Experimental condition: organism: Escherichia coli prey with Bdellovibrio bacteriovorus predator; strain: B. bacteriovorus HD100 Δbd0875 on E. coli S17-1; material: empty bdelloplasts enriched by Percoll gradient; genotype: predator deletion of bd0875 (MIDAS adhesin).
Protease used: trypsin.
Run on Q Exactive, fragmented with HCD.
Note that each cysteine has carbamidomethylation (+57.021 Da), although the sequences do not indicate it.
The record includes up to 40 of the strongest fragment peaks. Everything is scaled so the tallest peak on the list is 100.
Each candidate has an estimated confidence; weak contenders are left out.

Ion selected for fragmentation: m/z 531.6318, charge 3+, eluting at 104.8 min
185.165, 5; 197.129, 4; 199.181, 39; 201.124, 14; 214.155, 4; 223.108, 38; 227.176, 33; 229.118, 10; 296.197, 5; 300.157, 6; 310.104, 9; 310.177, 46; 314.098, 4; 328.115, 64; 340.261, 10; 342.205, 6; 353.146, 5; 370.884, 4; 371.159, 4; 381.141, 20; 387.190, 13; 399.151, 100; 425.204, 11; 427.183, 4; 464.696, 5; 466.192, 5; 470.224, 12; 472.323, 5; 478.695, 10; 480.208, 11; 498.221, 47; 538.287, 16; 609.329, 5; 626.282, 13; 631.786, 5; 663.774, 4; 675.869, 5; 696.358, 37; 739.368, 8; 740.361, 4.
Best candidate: LLLLDESLSALDYK
Posterior probability: 99%
Formula: C73H121N15O24 | Calculated mass: 1591.8709 Da | Mass error: +1.7 ppm | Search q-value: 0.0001 | Stretches of unproven order: L4-L8, Y13-K14
Fragment annotation:
185.165, 5 (?); 197.129, 4 (?); 199.181, 39 (a2); 201.124, 14 (?); 214.155, 4 (?); 223.108, 38 (?); 227.176, 33 (b2); 229.118, 10 (?); 296.197, 5 (?); 300.157, 6 (internal ALD); 310.104, 9 (?); 310.177, 46 (y2); 314.098, 4 (?); 328.115, 64 (?); 340.261, 10 (b3); 342.205, 6 (internal LLD); 353.146, 5 (?); 370.884, 4 (?); 371.159, 4 (?); 381.141, 20 (?); 387.190, 13 (internal SALD); 399.151, 100 (?); 425.204, 11 (y3); 427.183, 4 (?); 464.696, 5 (?); 466.192, 5 (?); 470.224, 12 (?); 472.323, 5 (?); 478.695, 10 (?); 480.208, 11 (?); 498.221, 47 (?); 538.287, 16 (y4); 609.329, 5 (y5); 626.282, 13 (?); 631.786, 5 (?); 663.774, 4 (?); 675.869, 5 (?); 696.358, 37 (y6); 739.368, 8 (?); 740.361, 4 (?).